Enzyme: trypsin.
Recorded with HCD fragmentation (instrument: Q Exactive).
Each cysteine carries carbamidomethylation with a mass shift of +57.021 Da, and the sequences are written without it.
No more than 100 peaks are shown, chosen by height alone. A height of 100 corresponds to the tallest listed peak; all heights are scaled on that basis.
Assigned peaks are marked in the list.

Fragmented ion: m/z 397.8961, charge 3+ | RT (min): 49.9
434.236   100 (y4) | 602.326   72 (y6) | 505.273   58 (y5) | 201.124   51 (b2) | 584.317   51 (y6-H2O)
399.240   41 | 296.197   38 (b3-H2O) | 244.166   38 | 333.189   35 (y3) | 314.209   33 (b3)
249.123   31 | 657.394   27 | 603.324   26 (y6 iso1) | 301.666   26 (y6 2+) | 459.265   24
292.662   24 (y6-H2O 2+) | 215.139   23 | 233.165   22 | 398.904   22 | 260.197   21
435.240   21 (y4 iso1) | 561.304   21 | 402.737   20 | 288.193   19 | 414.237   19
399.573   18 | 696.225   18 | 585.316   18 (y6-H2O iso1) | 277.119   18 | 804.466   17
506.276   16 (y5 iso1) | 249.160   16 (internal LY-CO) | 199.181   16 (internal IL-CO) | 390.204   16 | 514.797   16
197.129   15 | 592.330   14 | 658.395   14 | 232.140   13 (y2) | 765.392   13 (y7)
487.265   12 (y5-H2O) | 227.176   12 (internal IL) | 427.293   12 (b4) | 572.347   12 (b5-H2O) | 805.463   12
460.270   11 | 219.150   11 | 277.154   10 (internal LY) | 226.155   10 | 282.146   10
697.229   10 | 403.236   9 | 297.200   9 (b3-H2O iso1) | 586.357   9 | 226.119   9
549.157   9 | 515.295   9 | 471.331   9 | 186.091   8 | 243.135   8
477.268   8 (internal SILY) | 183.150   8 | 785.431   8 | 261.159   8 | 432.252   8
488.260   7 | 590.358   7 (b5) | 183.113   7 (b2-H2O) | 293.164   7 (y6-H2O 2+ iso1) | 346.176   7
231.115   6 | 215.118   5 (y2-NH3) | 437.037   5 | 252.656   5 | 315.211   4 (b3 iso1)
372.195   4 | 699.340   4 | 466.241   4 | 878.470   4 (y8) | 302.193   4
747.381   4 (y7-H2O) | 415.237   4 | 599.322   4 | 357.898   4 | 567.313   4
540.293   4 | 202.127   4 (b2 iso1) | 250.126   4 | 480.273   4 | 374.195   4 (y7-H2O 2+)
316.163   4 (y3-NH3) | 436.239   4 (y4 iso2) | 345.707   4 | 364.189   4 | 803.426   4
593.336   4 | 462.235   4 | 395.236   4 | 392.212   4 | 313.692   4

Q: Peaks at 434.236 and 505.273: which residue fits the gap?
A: The gap equals 71.037 and corresponds to alanine (A), which has a residue mass of 71.037.

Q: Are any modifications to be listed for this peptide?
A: None to report.

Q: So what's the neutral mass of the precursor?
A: (m/z − 1.00728) × 3 = 1190.666 Da.

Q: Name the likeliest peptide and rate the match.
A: LSILYPATTGR
Confidence: 99%

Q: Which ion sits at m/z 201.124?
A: mz=201.124; ion=b2; description=the first 2 residues (LS), charge 1+